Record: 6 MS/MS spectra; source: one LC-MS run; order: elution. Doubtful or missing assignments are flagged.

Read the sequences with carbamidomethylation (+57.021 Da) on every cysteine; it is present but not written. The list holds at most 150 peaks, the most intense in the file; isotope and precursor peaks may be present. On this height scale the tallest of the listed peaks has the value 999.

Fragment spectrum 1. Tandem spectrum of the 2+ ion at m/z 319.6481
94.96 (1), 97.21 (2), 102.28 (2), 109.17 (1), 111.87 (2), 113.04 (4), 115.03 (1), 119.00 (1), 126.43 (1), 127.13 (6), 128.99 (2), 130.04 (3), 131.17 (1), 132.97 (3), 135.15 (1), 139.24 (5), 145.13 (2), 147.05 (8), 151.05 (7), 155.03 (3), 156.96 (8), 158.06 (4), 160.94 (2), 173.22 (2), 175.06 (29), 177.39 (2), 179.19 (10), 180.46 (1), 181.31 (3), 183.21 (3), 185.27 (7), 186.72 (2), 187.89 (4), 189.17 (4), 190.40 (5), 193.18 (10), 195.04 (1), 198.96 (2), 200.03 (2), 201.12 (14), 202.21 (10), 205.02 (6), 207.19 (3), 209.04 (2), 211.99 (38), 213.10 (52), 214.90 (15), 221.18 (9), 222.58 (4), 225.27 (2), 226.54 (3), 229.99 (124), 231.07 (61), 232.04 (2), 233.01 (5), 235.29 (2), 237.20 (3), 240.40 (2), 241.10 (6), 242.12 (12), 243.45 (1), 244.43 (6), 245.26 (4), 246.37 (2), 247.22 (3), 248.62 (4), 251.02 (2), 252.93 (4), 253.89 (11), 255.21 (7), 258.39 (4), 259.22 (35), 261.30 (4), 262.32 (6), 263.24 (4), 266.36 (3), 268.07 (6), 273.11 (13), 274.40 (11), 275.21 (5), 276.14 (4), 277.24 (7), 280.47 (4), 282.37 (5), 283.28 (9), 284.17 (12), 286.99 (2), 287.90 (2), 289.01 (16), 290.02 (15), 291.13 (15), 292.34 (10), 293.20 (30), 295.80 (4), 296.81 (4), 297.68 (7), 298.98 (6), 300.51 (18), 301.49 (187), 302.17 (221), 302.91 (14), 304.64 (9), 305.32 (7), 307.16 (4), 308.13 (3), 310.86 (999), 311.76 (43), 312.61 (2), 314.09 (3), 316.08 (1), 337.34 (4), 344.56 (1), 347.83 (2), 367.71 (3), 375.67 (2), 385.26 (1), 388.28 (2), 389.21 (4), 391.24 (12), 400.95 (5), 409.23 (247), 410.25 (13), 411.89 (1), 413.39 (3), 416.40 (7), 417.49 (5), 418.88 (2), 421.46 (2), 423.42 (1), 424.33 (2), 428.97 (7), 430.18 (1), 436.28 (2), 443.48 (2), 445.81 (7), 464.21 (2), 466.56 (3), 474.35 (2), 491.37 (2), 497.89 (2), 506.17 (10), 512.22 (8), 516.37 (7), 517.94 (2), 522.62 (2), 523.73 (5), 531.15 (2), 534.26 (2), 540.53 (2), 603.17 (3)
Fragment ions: -
Best candidate: none found

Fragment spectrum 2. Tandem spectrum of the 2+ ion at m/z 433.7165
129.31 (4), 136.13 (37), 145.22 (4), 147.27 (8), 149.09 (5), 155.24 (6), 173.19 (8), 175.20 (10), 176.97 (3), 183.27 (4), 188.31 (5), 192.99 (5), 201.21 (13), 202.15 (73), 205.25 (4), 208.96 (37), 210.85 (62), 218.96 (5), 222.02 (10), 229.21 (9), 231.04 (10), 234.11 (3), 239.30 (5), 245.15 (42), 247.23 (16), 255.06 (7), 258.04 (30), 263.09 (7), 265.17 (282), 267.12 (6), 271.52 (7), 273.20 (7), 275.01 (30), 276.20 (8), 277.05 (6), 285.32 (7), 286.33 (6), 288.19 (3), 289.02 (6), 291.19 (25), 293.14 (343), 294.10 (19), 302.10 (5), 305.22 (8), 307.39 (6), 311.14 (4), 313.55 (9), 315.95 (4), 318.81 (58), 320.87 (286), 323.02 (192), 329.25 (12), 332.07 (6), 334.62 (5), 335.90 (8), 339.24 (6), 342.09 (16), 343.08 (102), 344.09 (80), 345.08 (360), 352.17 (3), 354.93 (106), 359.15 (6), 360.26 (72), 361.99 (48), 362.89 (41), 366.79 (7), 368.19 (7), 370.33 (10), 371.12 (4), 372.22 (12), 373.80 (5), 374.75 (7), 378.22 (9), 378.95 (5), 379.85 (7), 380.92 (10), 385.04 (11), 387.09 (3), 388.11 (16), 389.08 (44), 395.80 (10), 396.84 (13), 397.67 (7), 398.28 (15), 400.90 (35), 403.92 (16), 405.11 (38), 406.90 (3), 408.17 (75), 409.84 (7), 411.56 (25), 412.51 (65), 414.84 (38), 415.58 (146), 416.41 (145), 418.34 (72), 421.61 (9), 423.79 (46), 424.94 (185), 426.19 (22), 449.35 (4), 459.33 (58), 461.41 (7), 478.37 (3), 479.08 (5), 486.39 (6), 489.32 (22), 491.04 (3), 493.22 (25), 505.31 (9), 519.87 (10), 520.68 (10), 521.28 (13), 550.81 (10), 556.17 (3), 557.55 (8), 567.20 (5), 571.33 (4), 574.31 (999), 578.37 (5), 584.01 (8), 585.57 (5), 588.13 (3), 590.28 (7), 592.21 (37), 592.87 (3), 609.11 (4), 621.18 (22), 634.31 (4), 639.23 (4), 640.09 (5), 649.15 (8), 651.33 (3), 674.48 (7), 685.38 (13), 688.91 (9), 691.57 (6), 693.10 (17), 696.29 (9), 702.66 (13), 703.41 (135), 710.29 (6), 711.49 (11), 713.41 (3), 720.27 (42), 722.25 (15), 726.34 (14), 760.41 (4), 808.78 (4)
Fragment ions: 459.33 y5 | 574.31 y6 +D | 703.41 y7 +E | 293.14 b2 +YE | 408.17 b3 +D | 592.21 b5 +LA | 720.27 b7 +AG | 265.17 a2 | 493.22 a4 | 424.94 precursor-18^2
Best candidate: YEDLAAGK
P(correct): 0.90
Close rivals: none in contention
Modifications: none
Elemental formula: C38H59N9O14
Calculated monoisotopic mass: 865.4181 Da
Backbone bonds with an ion: 5 of 7
Protein: Retrovirus-related Pol polyprotein from transposon opus (X975_00807, A0A8X6UTJ5)

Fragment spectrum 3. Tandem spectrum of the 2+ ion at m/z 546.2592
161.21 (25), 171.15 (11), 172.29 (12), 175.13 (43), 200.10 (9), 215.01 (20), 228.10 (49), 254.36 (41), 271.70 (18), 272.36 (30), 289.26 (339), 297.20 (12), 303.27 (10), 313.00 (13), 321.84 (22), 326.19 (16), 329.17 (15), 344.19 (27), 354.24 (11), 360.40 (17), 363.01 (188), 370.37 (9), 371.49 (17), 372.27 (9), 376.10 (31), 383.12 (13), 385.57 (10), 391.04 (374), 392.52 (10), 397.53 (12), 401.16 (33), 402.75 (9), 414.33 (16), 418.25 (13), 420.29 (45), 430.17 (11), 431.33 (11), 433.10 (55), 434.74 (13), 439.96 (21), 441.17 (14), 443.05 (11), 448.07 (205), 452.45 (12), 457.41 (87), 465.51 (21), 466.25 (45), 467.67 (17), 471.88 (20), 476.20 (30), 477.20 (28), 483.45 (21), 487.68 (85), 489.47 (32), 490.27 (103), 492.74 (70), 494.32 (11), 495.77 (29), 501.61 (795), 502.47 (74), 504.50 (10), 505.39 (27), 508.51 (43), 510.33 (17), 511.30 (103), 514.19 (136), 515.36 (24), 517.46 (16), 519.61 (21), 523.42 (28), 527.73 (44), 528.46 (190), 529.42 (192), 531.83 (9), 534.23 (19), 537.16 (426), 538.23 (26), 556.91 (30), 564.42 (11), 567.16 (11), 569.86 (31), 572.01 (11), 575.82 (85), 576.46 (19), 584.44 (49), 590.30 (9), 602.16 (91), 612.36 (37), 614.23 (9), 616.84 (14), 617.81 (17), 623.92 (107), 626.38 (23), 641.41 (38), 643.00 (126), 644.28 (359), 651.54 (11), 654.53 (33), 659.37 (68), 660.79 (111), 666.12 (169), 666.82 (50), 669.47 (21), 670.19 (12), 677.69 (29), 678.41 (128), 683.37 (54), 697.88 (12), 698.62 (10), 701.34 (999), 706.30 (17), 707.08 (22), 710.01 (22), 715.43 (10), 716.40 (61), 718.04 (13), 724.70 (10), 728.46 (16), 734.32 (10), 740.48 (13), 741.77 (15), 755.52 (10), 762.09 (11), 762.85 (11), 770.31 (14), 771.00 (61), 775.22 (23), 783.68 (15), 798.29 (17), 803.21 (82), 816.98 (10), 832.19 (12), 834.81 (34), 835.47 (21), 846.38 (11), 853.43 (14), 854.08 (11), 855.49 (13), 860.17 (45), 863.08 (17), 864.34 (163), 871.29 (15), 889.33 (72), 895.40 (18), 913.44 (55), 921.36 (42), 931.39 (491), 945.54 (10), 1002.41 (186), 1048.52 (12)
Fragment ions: -
Best candidate: not identified

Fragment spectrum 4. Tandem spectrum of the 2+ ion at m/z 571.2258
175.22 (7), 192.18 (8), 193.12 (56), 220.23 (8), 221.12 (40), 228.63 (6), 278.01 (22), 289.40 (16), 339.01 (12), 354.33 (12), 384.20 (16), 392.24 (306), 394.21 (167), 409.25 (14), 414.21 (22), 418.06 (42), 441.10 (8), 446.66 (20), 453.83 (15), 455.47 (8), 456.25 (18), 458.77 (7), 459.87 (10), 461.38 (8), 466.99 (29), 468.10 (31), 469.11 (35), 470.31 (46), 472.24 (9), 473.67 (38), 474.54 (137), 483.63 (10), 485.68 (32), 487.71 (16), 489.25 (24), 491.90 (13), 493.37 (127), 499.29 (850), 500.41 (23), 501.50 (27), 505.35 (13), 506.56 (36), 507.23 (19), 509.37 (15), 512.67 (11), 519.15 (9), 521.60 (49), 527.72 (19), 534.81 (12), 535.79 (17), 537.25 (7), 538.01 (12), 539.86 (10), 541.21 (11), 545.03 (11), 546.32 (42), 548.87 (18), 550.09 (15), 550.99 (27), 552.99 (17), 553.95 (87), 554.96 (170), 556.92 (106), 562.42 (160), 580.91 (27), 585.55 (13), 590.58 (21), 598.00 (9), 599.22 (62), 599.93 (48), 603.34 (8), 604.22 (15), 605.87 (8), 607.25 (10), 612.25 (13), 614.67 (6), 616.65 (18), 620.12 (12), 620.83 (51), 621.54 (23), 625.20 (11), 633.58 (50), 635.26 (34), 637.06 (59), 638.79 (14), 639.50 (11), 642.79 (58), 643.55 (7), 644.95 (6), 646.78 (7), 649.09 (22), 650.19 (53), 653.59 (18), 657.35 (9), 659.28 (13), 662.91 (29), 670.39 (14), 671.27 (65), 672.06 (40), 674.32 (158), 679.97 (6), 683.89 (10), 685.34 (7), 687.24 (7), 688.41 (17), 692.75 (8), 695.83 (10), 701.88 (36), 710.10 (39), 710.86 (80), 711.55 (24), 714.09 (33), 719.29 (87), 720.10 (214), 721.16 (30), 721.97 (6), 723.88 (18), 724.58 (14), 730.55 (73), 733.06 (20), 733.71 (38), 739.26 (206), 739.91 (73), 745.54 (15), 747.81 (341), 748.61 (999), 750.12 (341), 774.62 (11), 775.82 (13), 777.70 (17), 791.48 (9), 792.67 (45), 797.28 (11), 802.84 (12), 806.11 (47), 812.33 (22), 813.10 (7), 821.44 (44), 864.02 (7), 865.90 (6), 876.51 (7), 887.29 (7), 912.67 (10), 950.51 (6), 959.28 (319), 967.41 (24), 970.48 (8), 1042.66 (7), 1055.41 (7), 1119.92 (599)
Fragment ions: -
Best candidate: unidentified

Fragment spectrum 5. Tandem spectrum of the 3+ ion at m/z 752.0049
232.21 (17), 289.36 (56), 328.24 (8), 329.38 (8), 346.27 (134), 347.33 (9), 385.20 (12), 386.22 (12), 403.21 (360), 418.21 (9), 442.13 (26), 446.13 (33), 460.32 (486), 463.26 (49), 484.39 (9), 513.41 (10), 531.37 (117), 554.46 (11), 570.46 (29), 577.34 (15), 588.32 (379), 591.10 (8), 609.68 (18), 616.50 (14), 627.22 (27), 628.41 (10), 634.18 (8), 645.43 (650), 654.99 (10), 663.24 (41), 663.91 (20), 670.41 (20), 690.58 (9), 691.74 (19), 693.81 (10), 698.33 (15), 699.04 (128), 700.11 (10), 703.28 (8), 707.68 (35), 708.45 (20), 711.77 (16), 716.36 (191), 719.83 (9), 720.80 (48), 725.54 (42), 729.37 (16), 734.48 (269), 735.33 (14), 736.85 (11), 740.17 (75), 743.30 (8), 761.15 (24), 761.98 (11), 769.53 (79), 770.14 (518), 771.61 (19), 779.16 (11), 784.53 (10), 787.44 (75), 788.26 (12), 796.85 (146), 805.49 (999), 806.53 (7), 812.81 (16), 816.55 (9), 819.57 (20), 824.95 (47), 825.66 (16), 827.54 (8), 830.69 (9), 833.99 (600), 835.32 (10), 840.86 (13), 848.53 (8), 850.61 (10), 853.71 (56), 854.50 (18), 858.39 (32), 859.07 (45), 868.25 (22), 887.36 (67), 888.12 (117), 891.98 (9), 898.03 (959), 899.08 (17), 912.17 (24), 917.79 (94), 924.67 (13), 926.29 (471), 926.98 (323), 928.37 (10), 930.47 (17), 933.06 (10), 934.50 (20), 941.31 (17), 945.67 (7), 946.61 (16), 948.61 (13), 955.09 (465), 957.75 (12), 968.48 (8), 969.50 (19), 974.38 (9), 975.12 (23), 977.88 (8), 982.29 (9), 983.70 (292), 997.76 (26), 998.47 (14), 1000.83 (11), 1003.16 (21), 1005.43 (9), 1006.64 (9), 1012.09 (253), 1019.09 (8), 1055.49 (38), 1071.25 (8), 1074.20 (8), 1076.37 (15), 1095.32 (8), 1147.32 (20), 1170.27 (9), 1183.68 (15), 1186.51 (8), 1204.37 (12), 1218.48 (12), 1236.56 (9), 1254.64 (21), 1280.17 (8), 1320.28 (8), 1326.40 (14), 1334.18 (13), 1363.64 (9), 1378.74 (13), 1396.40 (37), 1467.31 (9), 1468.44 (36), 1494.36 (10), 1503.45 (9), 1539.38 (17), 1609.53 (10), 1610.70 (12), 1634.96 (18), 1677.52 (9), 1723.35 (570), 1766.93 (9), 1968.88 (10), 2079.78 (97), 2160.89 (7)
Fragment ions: -
Best candidate: unknown

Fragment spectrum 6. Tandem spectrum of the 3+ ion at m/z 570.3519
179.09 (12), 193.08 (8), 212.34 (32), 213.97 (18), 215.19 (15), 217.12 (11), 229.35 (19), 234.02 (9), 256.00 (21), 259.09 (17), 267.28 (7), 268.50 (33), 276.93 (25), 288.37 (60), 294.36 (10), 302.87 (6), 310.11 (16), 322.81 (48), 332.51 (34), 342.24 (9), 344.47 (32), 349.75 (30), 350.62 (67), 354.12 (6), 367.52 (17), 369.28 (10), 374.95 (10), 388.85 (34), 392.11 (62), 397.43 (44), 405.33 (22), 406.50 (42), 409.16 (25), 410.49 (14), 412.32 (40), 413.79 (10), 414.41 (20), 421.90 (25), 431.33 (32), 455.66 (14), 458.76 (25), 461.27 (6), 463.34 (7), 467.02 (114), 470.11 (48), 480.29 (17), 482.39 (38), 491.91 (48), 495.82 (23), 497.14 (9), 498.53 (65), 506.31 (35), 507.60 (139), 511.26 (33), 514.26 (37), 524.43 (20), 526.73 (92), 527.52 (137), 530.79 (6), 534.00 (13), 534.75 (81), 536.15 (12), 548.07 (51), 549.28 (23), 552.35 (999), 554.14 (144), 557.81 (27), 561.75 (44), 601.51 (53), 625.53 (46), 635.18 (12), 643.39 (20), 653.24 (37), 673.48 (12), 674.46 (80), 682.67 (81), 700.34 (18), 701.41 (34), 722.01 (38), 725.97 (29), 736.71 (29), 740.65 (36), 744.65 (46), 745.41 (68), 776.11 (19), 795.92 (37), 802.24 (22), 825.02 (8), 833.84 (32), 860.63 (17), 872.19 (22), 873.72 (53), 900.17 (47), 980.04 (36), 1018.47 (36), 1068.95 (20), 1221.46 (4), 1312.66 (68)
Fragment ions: -
Best candidate: no peptide assigned

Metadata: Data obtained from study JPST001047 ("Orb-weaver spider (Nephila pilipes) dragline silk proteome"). Organism(s): Nephila pilipes. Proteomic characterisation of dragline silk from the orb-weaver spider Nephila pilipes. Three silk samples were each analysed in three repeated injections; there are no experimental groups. Recorded for this sample: material: dragline silk. Proteolysis was carried out with trypsin. Acquired on LTQ Orbitrap. Fragment tolerance: 0.5 m/z.